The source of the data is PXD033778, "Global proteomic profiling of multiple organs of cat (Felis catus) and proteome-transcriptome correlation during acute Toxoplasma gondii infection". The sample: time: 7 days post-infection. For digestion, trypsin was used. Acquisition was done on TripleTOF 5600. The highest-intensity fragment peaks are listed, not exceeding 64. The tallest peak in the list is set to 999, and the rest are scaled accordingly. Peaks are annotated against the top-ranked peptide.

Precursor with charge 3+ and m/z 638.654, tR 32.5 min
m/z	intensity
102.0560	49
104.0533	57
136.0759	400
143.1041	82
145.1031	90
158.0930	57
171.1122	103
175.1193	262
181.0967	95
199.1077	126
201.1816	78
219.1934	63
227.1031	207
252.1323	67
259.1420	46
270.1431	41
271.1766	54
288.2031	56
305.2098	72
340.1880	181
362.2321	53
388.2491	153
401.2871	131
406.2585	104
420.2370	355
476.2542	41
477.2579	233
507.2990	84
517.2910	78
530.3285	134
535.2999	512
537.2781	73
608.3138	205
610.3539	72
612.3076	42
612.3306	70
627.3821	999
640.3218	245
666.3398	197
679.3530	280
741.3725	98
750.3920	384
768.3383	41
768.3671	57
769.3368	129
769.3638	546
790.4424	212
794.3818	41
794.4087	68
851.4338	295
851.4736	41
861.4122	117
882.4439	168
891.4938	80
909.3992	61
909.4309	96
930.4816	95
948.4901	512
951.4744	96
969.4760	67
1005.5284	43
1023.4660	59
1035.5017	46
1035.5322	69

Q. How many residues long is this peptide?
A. Residue count: 13.

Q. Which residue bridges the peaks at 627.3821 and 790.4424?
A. The match is tyrosine (Y): gap 163.0603, residue mass 163.0633.

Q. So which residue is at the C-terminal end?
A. The residue is arginine (R).

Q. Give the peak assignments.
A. 175.1193 is y1 +R, 288.2031 is y2 +L, 401.2871 is y3 +I, 530.3285 is y4 +E, 627.3821 is y5 +P, 790.4424 is y6 +Y, 891.4938 is y7 +T, 1005.5284 is y8 +N, 406.2585 is b1 +[iTRAQ8plex]-T, 535.2999 is b2 +E, 666.3398 is b3 +M, 794.4087 is b4 +Q, 909.4309 is b5 +D, 1023.4660 is b6 +N, 158.0930 is y1-NH3, 271.1766 is y2-NH3, 610.3539 is y5-NH3, 517.2910 is b2-H2O, 507.2990 is a2, 340.1880 is PEI internal, 102.0560 is immonium E, 104.0533 is immonium M, 136.0759 is immonium Y, 305.2098 is tag ion

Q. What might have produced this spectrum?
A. [iTRAQ8plex]-TEMQDNTYPEILR (prob. 99%)
Looks chimeric with: [iTRAQ8plex]-NGYELSPTAAANFTR [z=3] - 537.2781 is y4, 608.3138 is y5, 679.3530 is y6, 750.3920 is y7, 851.4338 is y8, 948.4901 is y9